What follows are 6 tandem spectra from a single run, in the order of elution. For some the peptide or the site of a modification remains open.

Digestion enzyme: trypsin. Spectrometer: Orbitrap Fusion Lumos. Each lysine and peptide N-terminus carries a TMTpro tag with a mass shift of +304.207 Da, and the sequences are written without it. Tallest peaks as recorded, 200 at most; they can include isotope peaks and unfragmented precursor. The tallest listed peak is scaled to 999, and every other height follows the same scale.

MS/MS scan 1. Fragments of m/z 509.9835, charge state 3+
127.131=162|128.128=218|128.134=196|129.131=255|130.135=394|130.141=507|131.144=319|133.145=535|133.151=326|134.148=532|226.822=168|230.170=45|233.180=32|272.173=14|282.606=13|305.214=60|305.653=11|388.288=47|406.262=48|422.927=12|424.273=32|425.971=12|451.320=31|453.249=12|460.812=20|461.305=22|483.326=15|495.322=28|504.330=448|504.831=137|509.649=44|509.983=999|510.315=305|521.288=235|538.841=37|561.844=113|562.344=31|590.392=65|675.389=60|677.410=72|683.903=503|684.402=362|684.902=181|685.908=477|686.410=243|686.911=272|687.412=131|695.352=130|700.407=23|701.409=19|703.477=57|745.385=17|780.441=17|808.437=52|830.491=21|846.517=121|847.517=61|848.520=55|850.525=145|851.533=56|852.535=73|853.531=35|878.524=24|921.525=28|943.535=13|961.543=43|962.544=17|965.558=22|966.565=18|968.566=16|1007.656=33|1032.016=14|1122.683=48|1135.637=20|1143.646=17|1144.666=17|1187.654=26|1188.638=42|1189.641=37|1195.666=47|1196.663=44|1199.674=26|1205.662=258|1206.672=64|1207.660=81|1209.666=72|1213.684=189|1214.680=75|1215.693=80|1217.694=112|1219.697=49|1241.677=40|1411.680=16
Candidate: TN[+0.9840]SSIIKR
Est. probability: 99%
Competing matches: nothing close
Species: Bdellovibrio bacteriovorus
Measured neutral mass: 1526.929 Da
Order not fixed by the main ion series: none
Fragment annotation: 127.131 reporter, 128.128 reporter, 128.134 reporter, 129.131 reporter, 130.135 reporter, 130.141 reporter, 131.144 reporter, 133.145 reporter, 133.151 reporter, 134.148 reporter, 305.214 whole tag, 406.262 b(1), 460.812 y(5) 2+, 495.322 y(6)-H2O 2+, 504.330 y(6) 2+, 504.831 y(6) 2+ isotope, 509.983 precursor 3+, 510.315 precursor 3+ isotope, 521.288 b(2), 561.844 y(7) 2+, 562.344 y(7) 2+ isotope, 590.392 y(2)-NH3, 677.410 b(7) 2+, 695.352 b(4), 703.477 y(3)-NH3, 780.441 a(5), 808.437 b(5), 921.525 b(6), 1007.656 y(6), 1122.683 y(7)

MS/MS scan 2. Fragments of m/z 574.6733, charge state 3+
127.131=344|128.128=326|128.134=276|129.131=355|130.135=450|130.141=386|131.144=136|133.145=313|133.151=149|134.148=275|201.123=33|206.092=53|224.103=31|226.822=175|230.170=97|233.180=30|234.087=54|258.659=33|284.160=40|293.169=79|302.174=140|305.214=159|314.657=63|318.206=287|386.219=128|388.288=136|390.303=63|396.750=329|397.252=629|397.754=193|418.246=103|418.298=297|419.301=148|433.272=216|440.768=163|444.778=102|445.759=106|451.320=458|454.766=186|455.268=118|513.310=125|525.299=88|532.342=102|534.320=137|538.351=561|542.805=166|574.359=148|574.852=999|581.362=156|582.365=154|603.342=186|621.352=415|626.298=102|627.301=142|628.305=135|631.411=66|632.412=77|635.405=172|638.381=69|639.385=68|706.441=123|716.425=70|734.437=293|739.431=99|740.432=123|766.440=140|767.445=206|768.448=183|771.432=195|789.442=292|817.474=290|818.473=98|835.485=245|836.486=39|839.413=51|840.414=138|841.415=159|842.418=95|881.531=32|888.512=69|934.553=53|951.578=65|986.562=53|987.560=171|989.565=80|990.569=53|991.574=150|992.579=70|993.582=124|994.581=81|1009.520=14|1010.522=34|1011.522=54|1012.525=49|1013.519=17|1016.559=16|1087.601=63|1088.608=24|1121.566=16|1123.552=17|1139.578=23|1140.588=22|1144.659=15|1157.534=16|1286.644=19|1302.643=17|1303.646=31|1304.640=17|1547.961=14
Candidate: not identified
Measured neutral mass: 1720.998 Da

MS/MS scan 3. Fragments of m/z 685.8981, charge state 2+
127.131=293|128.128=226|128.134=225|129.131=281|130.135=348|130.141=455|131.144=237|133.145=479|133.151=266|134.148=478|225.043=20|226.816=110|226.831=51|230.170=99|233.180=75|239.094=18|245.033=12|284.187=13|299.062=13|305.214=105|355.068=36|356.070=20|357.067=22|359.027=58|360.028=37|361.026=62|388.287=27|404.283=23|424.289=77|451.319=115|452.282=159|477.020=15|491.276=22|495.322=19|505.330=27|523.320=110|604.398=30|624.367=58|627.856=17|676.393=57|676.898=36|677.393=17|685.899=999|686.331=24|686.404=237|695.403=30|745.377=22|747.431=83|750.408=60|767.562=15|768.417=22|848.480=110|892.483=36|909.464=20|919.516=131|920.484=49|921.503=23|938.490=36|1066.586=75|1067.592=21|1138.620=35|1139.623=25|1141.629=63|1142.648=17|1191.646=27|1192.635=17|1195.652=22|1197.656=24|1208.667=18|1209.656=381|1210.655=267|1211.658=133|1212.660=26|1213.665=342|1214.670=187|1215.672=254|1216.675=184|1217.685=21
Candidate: FATAD[-18.0106]GAK
Est. probability: 85%
Competing matches: nothing close
Species: Bdellovibrio bacteriovorus
Measured neutral mass: 1369.782 Da
Order not fixed by the main ion series: D5-A7
Fragment annotation: 127.131 reporter, 128.128 reporter, 128.134 reporter, 129.131 reporter, 130.135 reporter, 130.141 reporter, 131.144 reporter, 133.145 reporter, 133.151 reporter, 134.148 reporter, 305.214 whole tag, 424.289 a(1), 451.319 y(1), 452.282 b(1), 495.322 a(2), 505.330 y(2)-NH3, 523.320 b(2), 624.367 b(3), 676.393 y(4), 677.393 y(4) isotope, 685.899 precursor 2+, 686.404 precursor 2+ isotope, 695.403 b(4), 747.431 y(5), 848.480 y(6), 892.483 a(7), 919.516 y(7), 920.484 b(7)

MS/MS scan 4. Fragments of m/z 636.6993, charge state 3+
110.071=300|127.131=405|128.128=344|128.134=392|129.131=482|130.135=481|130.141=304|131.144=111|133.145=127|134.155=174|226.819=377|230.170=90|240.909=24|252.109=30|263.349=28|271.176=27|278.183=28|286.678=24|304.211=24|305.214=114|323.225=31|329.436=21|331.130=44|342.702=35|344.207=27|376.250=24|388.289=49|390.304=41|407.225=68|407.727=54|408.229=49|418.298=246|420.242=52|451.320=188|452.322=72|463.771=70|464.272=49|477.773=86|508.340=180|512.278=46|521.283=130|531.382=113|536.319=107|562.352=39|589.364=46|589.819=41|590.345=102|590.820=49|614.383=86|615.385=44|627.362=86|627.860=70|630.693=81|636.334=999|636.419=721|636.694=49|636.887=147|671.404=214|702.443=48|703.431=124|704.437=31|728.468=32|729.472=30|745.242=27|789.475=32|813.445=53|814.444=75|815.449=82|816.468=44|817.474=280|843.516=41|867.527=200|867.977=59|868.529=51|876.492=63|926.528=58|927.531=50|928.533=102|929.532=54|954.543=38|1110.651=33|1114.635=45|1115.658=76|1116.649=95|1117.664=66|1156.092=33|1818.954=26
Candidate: N[+0.9840]GLINHSPVYGK
Est. probability: 99%
Competing matches: nothing close
Measured neutral mass: 1907.076 Da
Order not fixed by the main ion series: G2-L3, P8-V9
Fragment annotation: 110.071 immonium H, 127.131 reporter, 128.128 reporter, 128.134 reporter, 129.131 reporter, 130.135 reporter, 130.141 reporter, 131.144 reporter, 133.145 reporter, 134.155 reporter, 252.109 int NH, 305.214 whole tag, 420.242 b(1), 451.320 y(1), 452.322 y(1) isotope, 477.773 b(6) 2+, 508.340 y(2), 512.278 b(7)-H2O 2+, 521.283 b(7) 2+, 562.352 a(3), 590.345 b(3), 630.693 precursor-H2O 3+, 636.694 precursor 3+, 671.404 y(3), 703.431 b(4), 704.437 b(4) isotope, 789.475 a(5), 817.474 b(5), 867.527 y(5), 868.529 y(5) isotope, 954.543 b(6)

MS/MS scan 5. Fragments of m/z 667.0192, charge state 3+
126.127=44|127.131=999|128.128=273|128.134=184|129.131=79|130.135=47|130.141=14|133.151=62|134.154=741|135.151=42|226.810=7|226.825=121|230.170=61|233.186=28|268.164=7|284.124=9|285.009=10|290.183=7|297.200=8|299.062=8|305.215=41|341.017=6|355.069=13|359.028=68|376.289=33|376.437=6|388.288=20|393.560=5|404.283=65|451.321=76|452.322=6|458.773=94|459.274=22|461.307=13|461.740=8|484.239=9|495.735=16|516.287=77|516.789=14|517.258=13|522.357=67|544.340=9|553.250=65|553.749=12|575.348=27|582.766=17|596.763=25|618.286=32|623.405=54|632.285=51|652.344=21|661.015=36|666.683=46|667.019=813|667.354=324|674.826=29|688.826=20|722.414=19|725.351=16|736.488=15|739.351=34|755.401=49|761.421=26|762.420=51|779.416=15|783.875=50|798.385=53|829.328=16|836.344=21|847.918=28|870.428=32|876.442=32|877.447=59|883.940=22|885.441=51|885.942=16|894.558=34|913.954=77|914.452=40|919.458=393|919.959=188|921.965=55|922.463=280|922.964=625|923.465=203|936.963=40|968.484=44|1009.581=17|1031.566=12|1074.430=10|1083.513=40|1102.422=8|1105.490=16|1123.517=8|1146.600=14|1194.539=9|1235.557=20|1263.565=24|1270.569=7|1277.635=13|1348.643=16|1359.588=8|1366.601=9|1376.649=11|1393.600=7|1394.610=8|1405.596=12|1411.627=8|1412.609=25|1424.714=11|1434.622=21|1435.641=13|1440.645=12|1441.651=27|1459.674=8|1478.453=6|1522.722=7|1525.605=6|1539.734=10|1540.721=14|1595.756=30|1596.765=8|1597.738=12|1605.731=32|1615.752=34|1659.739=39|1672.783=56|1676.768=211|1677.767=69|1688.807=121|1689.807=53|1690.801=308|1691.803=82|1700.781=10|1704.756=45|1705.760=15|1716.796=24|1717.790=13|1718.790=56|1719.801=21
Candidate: VGNFMDDSAITAK with a sodium ion in place of a proton (+21.982 Da); the site is not settled
Est. probability: 90%
Competing matches: nothing close
Measured neutral mass: 1998.036 Da
Fragment annotation: 126.127 reporter, 127.131 reporter, 128.128 reporter, 128.134 reporter, 129.131 reporter, 130.135 reporter, 130.141 reporter, 133.151 reporter, 134.154 reporter, 135.151 reporter, 305.215 whole tag, 376.289 a(1), 404.283 b(1), 451.321 y(1), 452.322 y(1) isotope, 461.307 b(2), 516.287 y(7) 2+, 516.789 y(7) 2+ isotope, 522.357 y(2), 575.348 b(3), 623.405 y(3), 661.015 precursor-H2O 3+, 667.019 precursor 3+, 667.354 precursor 3+ isotope, 722.414 b(4), 736.488 y(4), 798.385 y(12) 2+, 894.558 y(6), 968.484 b(6), 1031.566 y(7), 1105.490 b(7), 1146.600 y(8), 1263.565 b(9), 1277.635 y(9), 1348.643 a(10), 1376.649 b(10), 1424.714 y(10), 1459.674 b(11)-H2O, 1595.756 y(12), 1596.765 y(12) isotope

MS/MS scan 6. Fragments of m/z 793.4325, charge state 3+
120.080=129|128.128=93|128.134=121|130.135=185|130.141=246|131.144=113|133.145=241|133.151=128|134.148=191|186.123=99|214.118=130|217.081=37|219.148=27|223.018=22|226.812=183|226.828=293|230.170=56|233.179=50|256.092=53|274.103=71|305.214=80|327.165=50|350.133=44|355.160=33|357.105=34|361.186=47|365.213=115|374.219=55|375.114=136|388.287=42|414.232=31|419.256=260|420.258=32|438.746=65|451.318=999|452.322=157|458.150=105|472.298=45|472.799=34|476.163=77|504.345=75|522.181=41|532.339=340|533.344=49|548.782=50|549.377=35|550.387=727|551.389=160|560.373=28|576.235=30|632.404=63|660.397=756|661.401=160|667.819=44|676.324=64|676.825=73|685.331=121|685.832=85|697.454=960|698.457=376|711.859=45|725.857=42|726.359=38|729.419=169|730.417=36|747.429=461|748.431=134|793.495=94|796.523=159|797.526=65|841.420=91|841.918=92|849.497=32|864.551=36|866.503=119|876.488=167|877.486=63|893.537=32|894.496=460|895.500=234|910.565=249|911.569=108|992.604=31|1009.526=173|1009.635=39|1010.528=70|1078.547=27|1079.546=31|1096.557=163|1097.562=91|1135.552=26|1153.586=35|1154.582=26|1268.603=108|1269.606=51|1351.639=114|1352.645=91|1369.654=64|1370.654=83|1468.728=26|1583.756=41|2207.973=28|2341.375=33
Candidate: NIQSFN[+0.9840]SGDTVNVFVK
Est. probability: 99%
Competing matches: nothing close
Species: Bdellovibrio bacteriovorus
Measured neutral mass: 2377.276 Da
Order not fixed by the main ion series: none
Fragment annotation: 120.080 immonium F, 128.128 reporter, 128.134 reporter, 130.135 reporter, 130.141 reporter, 131.144 reporter, 133.145 reporter, 133.151 reporter, 134.148 reporter, 186.123 int VN-CO, 214.118 int VN, 217.081 int DT, 256.092 int GDT-H2O, 274.103 int GDT, 305.214 whole tag, 350.133 int SFN[+0.9840], 361.186 int NVF, 375.114 int N[+0.9840]SGD, 414.232 int TVNV, 419.256 b(1), 420.258 b(1) isotope, 451.318 y(1), 452.322 y(1) isotope, 504.345 a(2), 532.339 b(2), 533.344 b(2) isotope, 550.387 y(2), 551.389 y(2) isotope, 632.404 a(3), 660.397 b(3), 661.401 b(3) isotope, 697.454 y(3), 698.457 y(3) isotope, 729.419 b(4)-H2O, 730.417 b(4)-H2O isotope, 747.429 b(4), 748.431 b(4) isotope, 796.523 y(4), 797.526 y(4) isotope, 866.503 a(5), 876.488 b(5)-H2O, 877.486 b(5)-H2O isotope, 893.537 y(5)-NH3, 894.496 b(5), 895.500 b(5) isotope, 910.565 y(5), 911.569 y(5) isotope, 992.604 y(6)-NH3, 1009.526 b(6), 1009.635 y(6), 1010.528 b(6) isotope, 1078.547 b(7)-H2O, 1079.546 b(7)-H2O isotope, 1096.557 b(7), 1097.562 b(7) isotope, 1153.586 b(8), 1154.582 b(8) isotope, 1268.603 b(9), 1269.606 b(9) isotope, 1351.639 b(10)-H2O, 1352.645 b(10)-H2O isotope, 1369.654 b(10), 1370.654 b(10) isotope, 1468.728 b(11)